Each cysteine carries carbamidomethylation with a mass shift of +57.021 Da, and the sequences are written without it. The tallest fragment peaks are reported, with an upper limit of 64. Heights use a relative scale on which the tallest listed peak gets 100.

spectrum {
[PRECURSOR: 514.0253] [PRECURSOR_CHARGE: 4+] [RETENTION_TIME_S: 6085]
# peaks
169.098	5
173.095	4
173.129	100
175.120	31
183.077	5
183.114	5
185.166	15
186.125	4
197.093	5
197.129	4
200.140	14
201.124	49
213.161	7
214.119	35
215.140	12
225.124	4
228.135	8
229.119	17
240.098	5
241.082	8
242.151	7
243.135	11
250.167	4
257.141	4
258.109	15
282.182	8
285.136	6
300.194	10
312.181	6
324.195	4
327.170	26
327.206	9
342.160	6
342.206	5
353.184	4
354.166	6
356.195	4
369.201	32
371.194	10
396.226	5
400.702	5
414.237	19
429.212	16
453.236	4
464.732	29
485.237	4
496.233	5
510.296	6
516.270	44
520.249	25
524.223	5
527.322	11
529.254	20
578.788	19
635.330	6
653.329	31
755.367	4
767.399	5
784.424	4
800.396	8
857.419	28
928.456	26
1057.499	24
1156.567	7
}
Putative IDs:
  SIVNIQELVEAGFHFGHR	0.99
Modified residues: none
Molecular formula: C93H141N27O26
Theoretical neutral mass: 2052.0541 Da
Error: +8.7 ppm
Share of listed intensity explained: 94%
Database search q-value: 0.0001
From protein: Small ribosomal subunit protein uS2 (rpsB, Q1Q2J5)
Location: 2-19
Organism: Kuenenia stuttgartiensis
Precursor neutral mass: 2052.072 Da
Stretches of unproven order: S1-I2, Q6-E7
Peak assignments: 175.12 [y1], 312.18 [y2], 369.20 [y3], 516.27 [y4], 653.33 [y5], 327.17 [y5(2+)], 800.40 [y6], 400.70 [y6(2+)], 857.42 [y7], 429.21 [y7(2+)], 928.46 [y8], 464.73 [y8(2+)], 1057.50 [y9], 529.25 [y9(2+)], 1156.57 [y10], 578.79 [y10(2+)], 635.33 [y11(2+)], 201.12 [b2], 300.19 [b3], 414.24 [b4], 527.32 [b5], 784.42 [b7], 520.25 [y9-18(2+)], 755.37 [y13-17(2+)], 183.11 [b2-18], 282.18 [b3-18], 396.23 [b4-18], 510.30 [b5-17], 767.40 [b7-17], 173.13 [a2], 185.17 [IV-28 internal], 186.13 [VN-28 internal], 200.14 [NI-28 internal], 213.16 [IV internal], 214.12 [VN internal], 215.14 [EL-28 internal], 225.12 [EL-18 internal], 228.14 [NI internal], 229.12 [VE internal], 240.10 [QE-18 internal], 242.15 [IQ internal], 243.14 [EL internal], 257.14 [FH-28 internal], 258.11 [QE internal], 285.14 [FH internal], 324.20 [ELV-18 internal], 327.21 [IVN internal], 342.16 [GFH internal], 342.21 [ELV internal], 353.18 [IQE-18 internal], 356.20 [NIQ internal], 371.19 [IQE internal], 485.24 [NIQE internal]

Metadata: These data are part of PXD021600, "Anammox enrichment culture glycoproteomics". Organisms in this study: Candidatus Kuenenia stuttgartensis and Candidatus Brocadia sapporoensis. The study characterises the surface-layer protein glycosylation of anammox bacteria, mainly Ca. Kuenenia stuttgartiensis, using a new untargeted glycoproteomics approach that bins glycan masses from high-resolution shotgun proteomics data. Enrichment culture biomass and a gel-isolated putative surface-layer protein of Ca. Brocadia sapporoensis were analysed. Sample details: material: enrichment culture biomass. Enzyme used for proteolysis: trypsin. Instrument used: Q Exactive. Fragmentation used: HCD.